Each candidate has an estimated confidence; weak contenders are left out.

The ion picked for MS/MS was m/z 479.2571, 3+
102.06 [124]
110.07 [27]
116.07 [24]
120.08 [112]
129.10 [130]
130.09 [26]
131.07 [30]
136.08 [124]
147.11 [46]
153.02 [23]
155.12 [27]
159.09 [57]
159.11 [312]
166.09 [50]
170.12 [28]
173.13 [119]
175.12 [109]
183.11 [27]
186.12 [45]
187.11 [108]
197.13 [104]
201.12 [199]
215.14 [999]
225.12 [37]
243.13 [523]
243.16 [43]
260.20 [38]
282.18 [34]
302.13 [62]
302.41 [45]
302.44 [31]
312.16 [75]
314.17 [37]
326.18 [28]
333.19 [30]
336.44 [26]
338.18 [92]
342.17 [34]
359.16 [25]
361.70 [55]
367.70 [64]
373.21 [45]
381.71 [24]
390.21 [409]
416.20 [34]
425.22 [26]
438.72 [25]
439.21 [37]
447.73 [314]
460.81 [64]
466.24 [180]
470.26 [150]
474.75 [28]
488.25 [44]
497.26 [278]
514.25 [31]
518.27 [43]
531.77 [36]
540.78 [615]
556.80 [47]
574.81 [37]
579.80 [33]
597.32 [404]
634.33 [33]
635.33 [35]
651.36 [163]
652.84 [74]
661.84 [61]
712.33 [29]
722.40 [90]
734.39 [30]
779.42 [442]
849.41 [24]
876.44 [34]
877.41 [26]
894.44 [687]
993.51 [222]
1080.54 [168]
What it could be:
  LELSVDGAK(cam)QYR [good]
Modifications: carbamidomethylation on K9
Theoretical neutral mass: 1434.7467 Da
Intensity explained: 79%
Neutral mass: 1434.749 Da
Order taken from the database: none
Ions assigned:
imm E	102.06
imm Y	136.08
internal-SV-CO	159.11
internal-LS-CO	173.13
y1	175.12
internal-LS-H2O	183.11
internal-SV	187.11
internal-LS	201.12
a2	215.14
b2-H2O	225.12
b2	243.13
internal-SVD	302.13
y4 2+	326.18
y2	338.18
y5 2+	361.70
y6 2+	390.21
y7-H2O 2+	438.72
y7-NH3 2+	439.21
y7 2+	447.73
y3	466.24
y8-H2O 2+	488.25
y8 2+	497.26
y9-H2O 2+	531.77
y9 2+	540.78
y10 2+	597.32
y4-NH3	634.33
y4	651.36
y11-H2O 2+	652.84
y11 2+	661.84
y5	722.40
y6	779.42
y7-NH3	877.41
y7	894.44
y8	993.51
y9	1080.54

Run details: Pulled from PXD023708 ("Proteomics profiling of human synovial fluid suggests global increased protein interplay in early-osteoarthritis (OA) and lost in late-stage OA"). The sample was sourced from Homo sapiens. Sample conditions: material: synovial fluid; clinical group: knee osteoarthritis. Proteolysis was carried out with trypsin. Acquisition details: instrument Q Exactive HF-X, fragmentation HCD.